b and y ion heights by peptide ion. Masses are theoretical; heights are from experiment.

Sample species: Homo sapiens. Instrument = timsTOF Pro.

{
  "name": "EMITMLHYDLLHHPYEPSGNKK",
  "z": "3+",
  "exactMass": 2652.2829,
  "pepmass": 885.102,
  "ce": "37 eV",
  "peaks": [[510.2614,0.54,"y9(2+)"],[606.2626,1.00,"b5"],[630.3569,0.15,"y6"],[759.3995,0.81,"y7"],[817.9179,0.39,"y14(2+)"],[856.4056,0.31,"b7"],[967.9790,0.96,"y16(2+)"],[1012.4739,0.49,"b16(2+)"],[1019.5156,0.39,"y9"],[1090.0413,0.33,"y18(2+)"],[1140.5652,0.78,"y19(2+)"]]
}

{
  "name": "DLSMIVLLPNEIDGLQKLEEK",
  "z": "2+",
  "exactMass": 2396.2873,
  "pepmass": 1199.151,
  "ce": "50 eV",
  "peaks": [[229.1183,0.39,"b2"],[276.1554,0.80,"y2"],[316.1503,0.80,"b3"],[405.1980,0.73,"y3"],[447.1908,0.74,"b4"],[518.2820,0.42,"y4"],[560.2748,1.00,"b5"],[646.3770,0.35,"y5"],[659.3433,0.51,"b6"],[772.4274,0.43,"b7"],[774.4356,0.59,"y6"],[885.5114,0.45,"b8"],[887.5197,0.50,"y7"],[944.5411,0.30,"y8"],[1059.5681,0.11,"y9"],[1172.6521,0.21,"y10"],[1301.6947,0.23,"y11"],[1415.7377,0.12,"y12"],[1512.7904,0.24,"y13"]]
}

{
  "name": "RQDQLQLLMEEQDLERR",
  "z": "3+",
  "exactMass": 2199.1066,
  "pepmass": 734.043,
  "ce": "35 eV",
  "peaks": [[331.2201,0.85,"y2"],[400.1939,0.43,"b3"],[473.2411,1.00,"y7(2+)"],[528.2525,0.54,"b4"],[603.2826,0.29,"y9(2+)"],[641.3365,0.70,"b5"],[769.3951,0.27,"b6"],[882.4792,0.51,"b7"],[900.9673,0.44,"y14(2+)"],[995.5632,0.29,"b8"]]
}

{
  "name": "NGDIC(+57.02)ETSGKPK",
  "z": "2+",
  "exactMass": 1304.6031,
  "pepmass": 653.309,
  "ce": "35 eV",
  "peaks": [[244.1656,0.83,"y2"],[287.0986,0.82,"b3"],[372.2605,0.45,"y3"],[400.1827,1.00,"b4"],[429.2820,0.42,"y4"],[516.3140,0.58,"y5"],[617.3617,0.70,"y6"],[746.4043,0.61,"y7"],[906.4349,0.60,"y8"],[1019.5190,0.47,"y9"],[1134.5459,0.28,"y10"]]
}

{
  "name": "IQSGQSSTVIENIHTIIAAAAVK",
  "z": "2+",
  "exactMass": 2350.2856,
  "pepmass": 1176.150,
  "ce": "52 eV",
  "peaks": [[242.1499,0.65,"b2"],[317.2183,0.98,"y3"],[329.1819,0.30,"b3"],[386.2034,0.67,"b4"],[388.2554,1.00,"y4"],[459.2926,0.91,"y5"],[514.2620,0.38,"b5"],[530.3297,0.71,"y6"],[601.2940,0.22,"b6"],[643.4138,0.32,"y7"],[688.3260,0.81,"b7"],[756.4978,0.29,"y8"],[789.3737,0.39,"b8"],[857.5455,0.24,"y9"],[888.4421,0.32,"b9"],[994.6044,0.34,"y10"],[1001.5262,0.48,"b10"],[1107.6885,0.28,"y11"],[1221.7313,0.34,"y12"],[1244.6117,0.27,"b12"],[1350.7739,0.45,"y13"],[1463.8580,0.25,"y14"],[1562.9265,0.25,"y15"]]
}

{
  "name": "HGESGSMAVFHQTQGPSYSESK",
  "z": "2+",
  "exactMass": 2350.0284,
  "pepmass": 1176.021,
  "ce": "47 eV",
  "peaks": [[324.1302,0.75,"b3"],[411.1623,0.43,"b4"],[450.2195,1.00,"y4"],[555.2158,0.33,"b6"],[613.2828,0.14,"y5"],[700.3148,0.70,"y6"],[757.2933,0.57,"b8"],[797.3676,0.55,"y7"],[854.3890,0.29,"y8"],[856.3618,0.39,"b9"],[1003.4302,0.52,"b10"],[1083.4952,0.59,"y10"],[1268.5477,0.42,"b12"],[1348.6128,0.30,"y12"],[1495.6812,0.19,"y13"]]
}